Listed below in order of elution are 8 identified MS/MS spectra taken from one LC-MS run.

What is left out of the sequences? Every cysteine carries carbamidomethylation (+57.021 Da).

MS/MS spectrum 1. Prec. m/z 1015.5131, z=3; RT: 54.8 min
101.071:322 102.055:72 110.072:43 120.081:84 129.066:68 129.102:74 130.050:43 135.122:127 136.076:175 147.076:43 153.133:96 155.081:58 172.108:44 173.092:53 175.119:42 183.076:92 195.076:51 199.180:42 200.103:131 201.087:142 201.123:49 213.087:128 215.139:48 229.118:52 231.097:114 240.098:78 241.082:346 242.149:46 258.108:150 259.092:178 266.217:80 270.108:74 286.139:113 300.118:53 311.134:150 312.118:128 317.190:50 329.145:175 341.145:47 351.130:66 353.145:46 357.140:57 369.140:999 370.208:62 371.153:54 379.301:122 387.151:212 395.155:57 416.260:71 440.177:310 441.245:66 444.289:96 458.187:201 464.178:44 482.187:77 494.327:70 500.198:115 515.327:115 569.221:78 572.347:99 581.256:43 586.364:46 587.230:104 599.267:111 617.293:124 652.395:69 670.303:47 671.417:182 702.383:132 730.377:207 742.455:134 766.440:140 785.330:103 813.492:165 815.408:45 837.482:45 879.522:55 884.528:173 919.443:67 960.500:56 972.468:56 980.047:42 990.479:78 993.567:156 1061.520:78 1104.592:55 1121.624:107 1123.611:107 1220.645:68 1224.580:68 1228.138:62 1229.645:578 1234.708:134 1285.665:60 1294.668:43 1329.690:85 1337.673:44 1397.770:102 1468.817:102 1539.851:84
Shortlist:
1) EEQAEPDGTEVADK(+6)AAYLQNLNSADLLK(+6) [99%]
Molecular formula: C117[13C]12H206N34O50
Calculated monoisotopic mass: 3043.5025 Da
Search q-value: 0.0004
Fragment ions: 101.071: imm(Q); 102.055: a1; 135.122: y1-H2O; 136.076: imm(Y); 153.133: y1; 172.108: int(QA-CO); 173.092: int(AE-CO); 183.076: int(AE-H2O); 200.103: int(QA); 201.087: int(AE); 201.123: int(EV-CO); 213.087: int(PD); 229.118: int(EV); 231.097: a2; 240.098: int(EQ-H2O); 241.082: b2-H2O; 242.149: int(LQ); 258.108: int(EQ); 259.092: b2; 266.217: y2; 270.108: int(PDG); 286.139: int(VAD); 311.134: int(EQA-H2O); 329.145: int(EQA); 369.140: b3-H2O; 371.153: int(PDGT); 379.301: y3; 387.151: b3; 440.177: b4-H2O; 458.187: b4; 494.327: y4; 500.198: int(PDGTE); 569.221: b5-H2O; 587.230: b5; 599.267: int(PDGTEV); 652.395: y6; 766.440: y7; 837.482: y15++; 879.522: y8; 980.047: y18++; 993.567: y9; 1104.592: y10-NH3; 1121.624: y10; 1123.611: y21++; 1220.645: y23-H2O++; 1229.645: y23++; 1234.708: y11; 1329.690: y25++; 1397.770: y12; 1468.817: y13; 1539.851: y14

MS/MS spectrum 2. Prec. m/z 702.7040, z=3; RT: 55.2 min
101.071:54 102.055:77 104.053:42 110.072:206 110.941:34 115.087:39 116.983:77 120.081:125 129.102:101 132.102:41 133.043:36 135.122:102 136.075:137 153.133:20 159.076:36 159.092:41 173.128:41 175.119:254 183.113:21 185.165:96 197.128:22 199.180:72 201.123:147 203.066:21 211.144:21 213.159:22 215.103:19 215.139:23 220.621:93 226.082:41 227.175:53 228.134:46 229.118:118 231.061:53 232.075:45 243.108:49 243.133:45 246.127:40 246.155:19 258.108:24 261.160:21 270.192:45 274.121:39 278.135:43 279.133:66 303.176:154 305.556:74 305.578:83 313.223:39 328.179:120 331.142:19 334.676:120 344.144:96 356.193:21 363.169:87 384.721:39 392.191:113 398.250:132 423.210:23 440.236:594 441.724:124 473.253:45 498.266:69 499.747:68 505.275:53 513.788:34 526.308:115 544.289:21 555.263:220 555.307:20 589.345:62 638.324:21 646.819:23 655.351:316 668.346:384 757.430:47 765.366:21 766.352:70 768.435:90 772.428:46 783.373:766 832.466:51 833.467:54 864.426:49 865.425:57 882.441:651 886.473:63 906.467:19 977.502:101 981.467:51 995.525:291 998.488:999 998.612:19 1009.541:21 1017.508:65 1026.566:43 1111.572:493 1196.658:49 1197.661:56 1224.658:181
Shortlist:
1) RLQQELDDLLVDLDHQR [99%]
Molecular formula: C89H148N28O31
Calculated monoisotopic mass: 2105.0865 Da
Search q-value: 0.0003
Peptide ends: one end was not made by the enzyme
Fragment ions: 101.071: imm(Q); 102.055: imm(E); 110.072: imm(H); 175.119: y1; 185.165: int(LV-CO); 199.180: int(LL-CO); 201.123: int(LD-CO); 203.066: int(DD-CO); 213.159: int(LV); 215.103: int(VD); 215.139: int(EL-CO); 220.621: y3++; 227.175: int(LL); 229.118: int(LD); 231.061: int(DD); 243.133: int(EL); 258.108: int(QE); 270.192: b2; 278.135: y4++; 303.176: y2; 328.179: b5++; 334.676: y5++; 344.144: int(LDD); 384.721: b6++; 392.191: y6++; 398.250: b3; 423.210: y3-NH3; 440.236: y3; 441.724: y7++; 498.266: y8++; 499.747: b8++; 526.308: b4; 555.263: y4; 638.324: b5-NH3; 655.351: b5; 668.346: y5; 765.366: y6-H2O; 766.352: y6-NH3; 768.435: b6; 783.373: y6; 864.426: y7-H2O; 882.441: y7; 981.467: b8-NH3; 995.525: y8; 998.488: b8; 1111.572: b9; 1196.658: a10; 1197.661: a10 isotope; 1224.658: b10

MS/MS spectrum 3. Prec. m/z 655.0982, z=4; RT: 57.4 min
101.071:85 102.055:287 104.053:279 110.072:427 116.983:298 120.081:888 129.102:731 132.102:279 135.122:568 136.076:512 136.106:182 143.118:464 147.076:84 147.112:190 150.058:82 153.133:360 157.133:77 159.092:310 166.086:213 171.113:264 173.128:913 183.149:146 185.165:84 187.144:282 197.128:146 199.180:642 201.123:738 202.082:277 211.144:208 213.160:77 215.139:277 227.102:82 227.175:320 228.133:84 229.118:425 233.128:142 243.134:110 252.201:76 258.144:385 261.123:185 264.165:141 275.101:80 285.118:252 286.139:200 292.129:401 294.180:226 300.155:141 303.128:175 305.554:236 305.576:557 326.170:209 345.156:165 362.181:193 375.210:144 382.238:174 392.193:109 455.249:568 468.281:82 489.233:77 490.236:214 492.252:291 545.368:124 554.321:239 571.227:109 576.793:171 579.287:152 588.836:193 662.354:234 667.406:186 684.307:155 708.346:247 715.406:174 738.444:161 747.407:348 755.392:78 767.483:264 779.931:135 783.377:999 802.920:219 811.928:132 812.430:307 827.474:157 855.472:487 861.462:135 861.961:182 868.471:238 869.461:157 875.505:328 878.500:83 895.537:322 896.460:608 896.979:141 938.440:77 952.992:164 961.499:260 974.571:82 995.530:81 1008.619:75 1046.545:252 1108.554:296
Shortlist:
1) VIHDNFGIVEGLM(ox)TTVHAITATQK(+6) [99%]
Molecular formula: C109[13C]6H187N31O36S
Calculated monoisotopic mass: 2616.3677 Da
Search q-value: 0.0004
Fragment ions: 101.071: imm(Q); 102.055: imm(E); 104.053: imm(M); 110.072: imm(H); 120.081: imm(F); 135.122: y1-H2O; 136.106: y1-NH3; 153.133: y1; 185.165: a2; 213.160: b2; 233.128: b4++; 264.165: y2-NH3; 286.139: int(VEG); 300.155: int(EGL); 382.238: y3; 392.193: b7++; 554.321: y5; 579.287: b5; 588.836: y11++; 662.354: y12++; 667.406: y6; 708.346: b6-H2O; 715.406: y14-CH4SO++; 738.444: y7; 747.407: y14++; 779.931: y15-CH4SO++; 783.377: b7; 802.920: y15-H2O++; 811.928: y15++; 861.462: y16++; 861.961: y16++ isotope; 868.471: a8; 875.505: y8; 896.460: b8; 974.571: y9; 995.530: b9

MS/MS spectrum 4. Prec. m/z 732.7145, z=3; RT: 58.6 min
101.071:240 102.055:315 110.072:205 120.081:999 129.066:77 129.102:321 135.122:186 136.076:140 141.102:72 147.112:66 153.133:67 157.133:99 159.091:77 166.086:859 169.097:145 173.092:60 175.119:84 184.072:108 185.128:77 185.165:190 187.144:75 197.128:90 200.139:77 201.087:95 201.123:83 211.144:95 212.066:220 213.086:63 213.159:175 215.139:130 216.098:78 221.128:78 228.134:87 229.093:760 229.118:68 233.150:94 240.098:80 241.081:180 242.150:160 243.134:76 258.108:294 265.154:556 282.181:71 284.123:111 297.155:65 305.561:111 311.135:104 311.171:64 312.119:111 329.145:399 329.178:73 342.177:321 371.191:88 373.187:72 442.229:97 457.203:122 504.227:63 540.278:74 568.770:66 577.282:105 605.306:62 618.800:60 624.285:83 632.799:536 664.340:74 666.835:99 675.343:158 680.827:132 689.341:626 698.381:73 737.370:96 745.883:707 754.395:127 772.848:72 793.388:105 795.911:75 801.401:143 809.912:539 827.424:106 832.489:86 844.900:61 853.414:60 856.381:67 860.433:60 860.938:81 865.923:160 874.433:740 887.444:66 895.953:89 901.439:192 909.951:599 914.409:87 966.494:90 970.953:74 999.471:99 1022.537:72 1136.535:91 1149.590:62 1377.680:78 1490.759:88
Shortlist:
1) NNIDKLEGDHQLIQEALVF [99%]
Molecular formula: C97H154N26O32
Calculated monoisotopic mass: 2195.1222 Da
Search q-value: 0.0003
Peptide ends: one end was not made by the enzyme
Fragment ions: 101.071: imm(Q); 102.055: imm(E); 110.072: imm(H); 120.081: imm(F); 157.133: int(AL-CO); 166.086: y1; 173.092: int(EA-CO); 185.128: int(AL); 185.165: int(LV-CO); 200.139: int(NI-CO); 201.087: int(EA); 201.123: int(ID-CO); 212.066: b2-NH3; 213.159: int(LV); 215.139: int(LE-CO); 228.134: int(NI); 229.093: b2; 229.118: int(ID); 240.098: int(QE-H2O); 242.150: int(QL); 243.134: int(LE); 258.108: int(QE); 265.154: y2; 311.135: int(QEA-H2O); 329.145: int(QEA); 342.177: b3; 371.191: int(IQE); 442.229: int(IQEA); 457.203: b4; 568.770: b10++; 624.285: b11-NH3++; 632.799: b11++; 680.827: b12-NH3++; 689.341: b12++; 698.381: b6; 737.370: b13-NH3++; 745.883: b13++; 801.401: b14-NH3++; 809.912: b14++; 827.424: b7; 865.923: b15-NH3++; 874.433: b15++; 901.439: b16-NH3++; 909.951: b16++; 966.494: b17++; 999.471: b9; 1136.535: b10; 1377.680: b12; 1490.759: b13

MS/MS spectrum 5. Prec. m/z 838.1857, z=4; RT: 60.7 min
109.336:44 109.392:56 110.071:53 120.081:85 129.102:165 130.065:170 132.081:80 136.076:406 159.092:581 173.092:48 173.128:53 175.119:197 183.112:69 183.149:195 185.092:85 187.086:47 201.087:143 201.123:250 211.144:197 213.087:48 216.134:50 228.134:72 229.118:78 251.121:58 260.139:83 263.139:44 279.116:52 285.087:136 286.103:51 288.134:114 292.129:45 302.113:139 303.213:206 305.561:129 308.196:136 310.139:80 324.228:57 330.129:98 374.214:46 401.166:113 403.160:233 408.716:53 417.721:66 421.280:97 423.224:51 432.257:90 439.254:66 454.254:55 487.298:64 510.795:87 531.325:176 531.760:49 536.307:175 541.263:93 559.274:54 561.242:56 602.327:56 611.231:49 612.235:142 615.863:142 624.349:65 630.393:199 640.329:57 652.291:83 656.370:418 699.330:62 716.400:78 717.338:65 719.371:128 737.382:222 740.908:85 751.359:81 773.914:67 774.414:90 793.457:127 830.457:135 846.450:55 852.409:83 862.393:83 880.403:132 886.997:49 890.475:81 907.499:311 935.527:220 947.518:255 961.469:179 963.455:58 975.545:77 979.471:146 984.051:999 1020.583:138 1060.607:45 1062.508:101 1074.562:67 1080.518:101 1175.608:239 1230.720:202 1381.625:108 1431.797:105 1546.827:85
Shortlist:
1) EVSKDSAYVTWDPPIIDGGSPIINYVVEKR picked at isotope +2 [99%]
Molecular formula: C152H235N37O48
Calculated monoisotopic mass: 3346.7085 Da
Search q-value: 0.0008
Fragment ions: 136.076: imm(Y); 159.092: imm(W); 175.119: y1; 183.149: int(PI-CO); 185.092: int(SP); 201.123: a2; 211.144: int(PI); 213.087: int(DP); 216.134: int(SK); 228.134: int(IN); 229.118: b2; 260.139: int(TW-CO); 263.139: int(YV); 288.134: int(TW); 302.113: int(WD); 303.213: y2; 308.196: int(PPI); 310.139: int(DPP); 324.228: int(PII); 403.160: int(TWD); 421.280: int(PPII); 423.224: int(DPPI); 432.257: y3; 439.254: int(PIID); 454.254: y7++; 510.795: y8++; 531.325: y4; 531.760: b10-H2O++; 536.307: int(PPIID); 541.263: b5-H2O; 559.274: b5; 615.863: y10++; 630.393: y5; 656.370: y18+++; 699.330: b7-H2O; 716.400: y13++; 717.338: b7; 773.914: y14++; 774.414: y14++ isotope; 793.457: y6; 830.457: y15++; 852.409: a8; 862.393: b8-H2O; 880.403: b8; 886.997: y16++; 890.475: y7-NH3; 907.499: y7; 935.527: y17++; 961.469: b9-H2O; 975.545: y18-NH3++; 979.471: b9; 984.051: y18++; 1020.583: y8; 1062.508: b10-H2O; 1080.518: b10; 1230.720: y10; 1381.625: b12; 1431.797: y13; 1546.827: y14

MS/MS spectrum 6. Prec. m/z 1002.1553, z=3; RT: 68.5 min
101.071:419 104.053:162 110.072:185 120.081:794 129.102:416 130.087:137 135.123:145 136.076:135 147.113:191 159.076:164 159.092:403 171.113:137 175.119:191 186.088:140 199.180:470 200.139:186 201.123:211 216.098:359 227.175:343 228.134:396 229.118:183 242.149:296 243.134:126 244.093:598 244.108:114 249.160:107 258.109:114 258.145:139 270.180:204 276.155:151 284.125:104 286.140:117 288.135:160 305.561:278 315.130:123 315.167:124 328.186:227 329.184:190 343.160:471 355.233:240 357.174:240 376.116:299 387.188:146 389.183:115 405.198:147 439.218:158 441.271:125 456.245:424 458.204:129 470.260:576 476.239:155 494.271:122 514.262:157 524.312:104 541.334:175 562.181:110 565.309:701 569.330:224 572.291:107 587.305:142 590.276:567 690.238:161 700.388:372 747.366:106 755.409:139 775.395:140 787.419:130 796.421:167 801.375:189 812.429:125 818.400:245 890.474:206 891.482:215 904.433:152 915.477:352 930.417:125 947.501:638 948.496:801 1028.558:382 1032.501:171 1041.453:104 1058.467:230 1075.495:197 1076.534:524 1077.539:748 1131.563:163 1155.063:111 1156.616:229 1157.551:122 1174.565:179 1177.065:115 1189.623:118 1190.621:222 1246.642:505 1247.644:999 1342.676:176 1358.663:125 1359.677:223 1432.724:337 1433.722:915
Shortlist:
1) KLETDISQIQGEMEDIVQEAR(cit)NAEEK [90%]
Molecular formula: C124H206N34O50S
Calculated monoisotopic mass: 3003.4343 Da
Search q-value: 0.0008
Fragment ions: 101.071: imm(Q); 104.053: imm(M); 129.102: y1-H2O; 130.087: y1-NH3; 147.113: y1; 258.145: y2-H2O; 276.155: y2; 387.188: y3-H2O; 405.198: y3; 476.239: y4; 587.305: b5; 590.276: y5; 700.388: b6; 747.366: y6; 787.419: b7; 801.375: y7-NH3; 818.400: y7; 915.477: b8; 930.417: y8-NH3; 1028.558: b9; 1058.467: y9-NH3; 1075.495: y9; 1156.616: b10; 1157.551: y10-NH3; 1174.565: y10; 1342.676: b12

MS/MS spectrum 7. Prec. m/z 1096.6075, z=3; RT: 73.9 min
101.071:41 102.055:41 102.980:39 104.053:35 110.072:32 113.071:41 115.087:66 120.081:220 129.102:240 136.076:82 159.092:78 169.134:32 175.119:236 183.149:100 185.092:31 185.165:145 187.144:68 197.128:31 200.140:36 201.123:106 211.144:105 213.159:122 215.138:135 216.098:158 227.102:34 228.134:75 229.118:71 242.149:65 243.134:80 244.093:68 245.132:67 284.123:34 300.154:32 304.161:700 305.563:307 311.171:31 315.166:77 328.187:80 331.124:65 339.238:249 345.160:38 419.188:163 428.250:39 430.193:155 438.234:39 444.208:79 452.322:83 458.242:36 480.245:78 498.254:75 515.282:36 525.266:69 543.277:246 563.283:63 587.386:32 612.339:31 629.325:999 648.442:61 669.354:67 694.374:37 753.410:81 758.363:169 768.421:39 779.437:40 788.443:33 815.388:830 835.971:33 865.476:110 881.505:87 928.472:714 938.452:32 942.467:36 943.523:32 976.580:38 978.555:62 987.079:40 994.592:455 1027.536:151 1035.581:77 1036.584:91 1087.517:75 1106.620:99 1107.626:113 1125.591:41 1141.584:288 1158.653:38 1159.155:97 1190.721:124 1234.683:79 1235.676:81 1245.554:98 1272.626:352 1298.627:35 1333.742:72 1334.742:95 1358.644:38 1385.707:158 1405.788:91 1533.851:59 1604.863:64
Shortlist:
1) VLDSGAPIKIPVGPETLGRIMNVIGEPIDER picked at isotope +2 [99%]
Molecular formula: C145H245N39O45S
Calculated monoisotopic mass: 3284.7802 Da
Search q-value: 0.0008
Fragment ions: 102.055: imm(E); 104.053: imm(M); 169.134: int(PV-CO); 175.119: y1; 183.149: int(PI-CO); 185.165: a2; 187.144: int(TL-CO); 197.128: int(PV); 201.123: int(LD-CO); 211.144: int(PI); 213.159: b2; 215.138: int(TL); 216.098: int(SGA); 227.102: int(PE); 229.118: int(LD); 245.132: int(IM); 284.123: int(GPE); 300.154: int(IGE); 304.161: y2; 315.166: y5++; 328.187: b3; 331.124: int(DSGA); 339.238: int(PIK); 345.160: int(MNV); 419.188: y3; 452.322: int(PIKI); 458.242: int(IMNV); 480.245: int(PVGPE); 498.254: int(PETLG); 515.282: a6; 525.266: b6-H2O; 543.277: b6; 629.325: y5; 648.442: int(PIKIPV); 753.410: b8; 758.363: y6; 815.388: y7; 835.971: b17-NH3++; 881.505: b9; 928.472: y8; 976.580: b10-H2O; 994.592: b10; 1027.536: y9; 1141.584: y10; 1190.721: b12; 1272.626: y11; 1385.707: y12

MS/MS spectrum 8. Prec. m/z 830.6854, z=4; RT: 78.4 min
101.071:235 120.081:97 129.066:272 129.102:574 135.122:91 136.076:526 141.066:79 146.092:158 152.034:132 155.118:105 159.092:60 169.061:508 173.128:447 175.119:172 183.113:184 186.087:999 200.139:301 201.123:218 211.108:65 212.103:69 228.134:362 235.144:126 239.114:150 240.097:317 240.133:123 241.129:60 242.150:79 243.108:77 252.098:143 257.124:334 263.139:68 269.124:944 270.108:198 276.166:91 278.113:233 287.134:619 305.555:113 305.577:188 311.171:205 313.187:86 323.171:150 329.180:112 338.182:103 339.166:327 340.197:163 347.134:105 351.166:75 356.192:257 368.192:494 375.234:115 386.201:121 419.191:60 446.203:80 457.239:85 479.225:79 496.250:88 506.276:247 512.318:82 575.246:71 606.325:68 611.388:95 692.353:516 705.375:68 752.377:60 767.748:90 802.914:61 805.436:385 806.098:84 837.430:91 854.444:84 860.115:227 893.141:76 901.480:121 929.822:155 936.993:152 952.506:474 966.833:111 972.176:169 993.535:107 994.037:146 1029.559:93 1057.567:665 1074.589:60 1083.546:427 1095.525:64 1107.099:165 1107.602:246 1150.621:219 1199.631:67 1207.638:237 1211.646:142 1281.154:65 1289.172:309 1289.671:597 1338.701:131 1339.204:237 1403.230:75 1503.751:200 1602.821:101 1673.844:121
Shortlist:
1) GQTVQQVYNSVGALAKAVYEKMFLWMVTR picked at isotope +2 [95%]
Molecular formula: C151H237N39O41S2
Calculated monoisotopic mass: 3316.7101 Da
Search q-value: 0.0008
Fragment ions: 101.071: imm(Q); 120.081: imm(F); 129.066: int(GA); 136.076: imm(Y); 159.092: imm(W); 169.061: b2-NH3; 173.128: int(TV-CO); 175.119: y1; 183.113: int(TV-H2O); 186.087: b2; 200.139: int(AK); 201.123: int(TV); 228.134: int(VQ); 235.144: int(VY-CO); 242.150: int(GAL); 257.124: int(QQ); 263.139: int(VY); 269.124: b3-H2O; 270.108: b3-NH3; 276.166: y2; 278.113: int(YN); 287.134: b3; 311.171: int(QTV-H2O); 313.187: int(GALA); 329.180: int(QTV); 356.192: int(VQQ); 368.192: b4-H2O; 375.234: y3; 386.201: b4; 457.239: int(QTVQ); 496.250: b5-H2O; 506.276: y4; 606.325: y9++; 692.353: y5; 705.375: y18+++; 752.377: y11++; 805.436: y6; 837.430: y13++; 901.480: y14++; 936.993: y15++; 952.506: y7; 993.535: y16++; 994.037: y16++ isotope; 1057.567: y18++; 1083.546: y8; 1107.099: y19++; 1107.602: y19++ isotope; 1150.621: y20++; 1207.638: y21++; 1211.646: y9; 1289.172: y22++; 1289.671: y22++ isotope; 1338.701: y23++; 1339.204: y23++ isotope; 1503.751: y11; 1602.821: y12; 1673.844: y13

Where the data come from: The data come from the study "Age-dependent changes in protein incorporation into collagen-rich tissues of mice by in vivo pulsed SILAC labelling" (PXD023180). The sample derives from Mus musculus. Sample details: treatment: pulsed SILAC heavy lysine diet. For digestion, trypsin was used. Fragmentation by HCD.